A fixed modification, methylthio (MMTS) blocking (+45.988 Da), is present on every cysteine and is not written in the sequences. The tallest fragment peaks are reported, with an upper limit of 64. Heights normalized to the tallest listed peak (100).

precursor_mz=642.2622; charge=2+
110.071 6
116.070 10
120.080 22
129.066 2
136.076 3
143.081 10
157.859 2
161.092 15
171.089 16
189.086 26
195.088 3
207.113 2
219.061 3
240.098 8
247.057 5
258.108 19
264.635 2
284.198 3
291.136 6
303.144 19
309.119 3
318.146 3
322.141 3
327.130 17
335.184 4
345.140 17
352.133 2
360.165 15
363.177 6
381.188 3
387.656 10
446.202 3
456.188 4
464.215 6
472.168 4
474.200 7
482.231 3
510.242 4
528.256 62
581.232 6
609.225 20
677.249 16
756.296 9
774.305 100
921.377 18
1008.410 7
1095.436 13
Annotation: imm H 110.071, imm F 120.080, int(AG) 129.066, a2+ 161.092, b2+ 189.086, int(GH) 195.088, int(PC-CO) 219.061, int(PC) 247.057, b3-H2O+ 258.108, y2+ 303.144, int(SSF) 322.141, b4-H2O+ 345.140, y3+ 360.165, int(PAGH) 363.177, y7++ 387.656, int(PCPAG) 472.168, y5+ 528.256, int(PCPAGH) 609.225, y6+ 677.249, y7+ 774.305, y8+ 921.377, y9+ 1008.410, y10+ 1095.436
Assignment: STSSFPCPAGHF (secure)
Theoretical neutral mass: 1282.5111 Da
Mass error: -1.0 ppm
Explained intensity: 75%
Backbone bonds with an ion: 8 of 11
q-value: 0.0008
Source protein: Galectin-3-binding protein (LGALS3BP, Q08380)
Protein positions: 555-566
Protein's organism: Homo sapiens
Stretches of unproven order: S1-T2, P8-A9, H11-F12

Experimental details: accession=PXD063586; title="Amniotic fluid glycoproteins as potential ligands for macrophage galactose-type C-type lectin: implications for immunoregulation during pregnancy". The specimen is from Homo sapiens. The study tests whether human amniotic fluid glycoproteins bind the macrophage galactose-type C-type lectin (MGL, CLEC10A), a possible immunoregulatory route during pregnancy. Amniotic fluid proteins were isolated by MGL pull-down and by the GalNAc-binding lectins WFL and VVL, and identified by LC-MS/MS. MGL-isolated proteins were also separated by gel into fractions. The sample: material: amniotic fluid. Digestion: trypsin. Instrument | Orbitrap Exploris 480.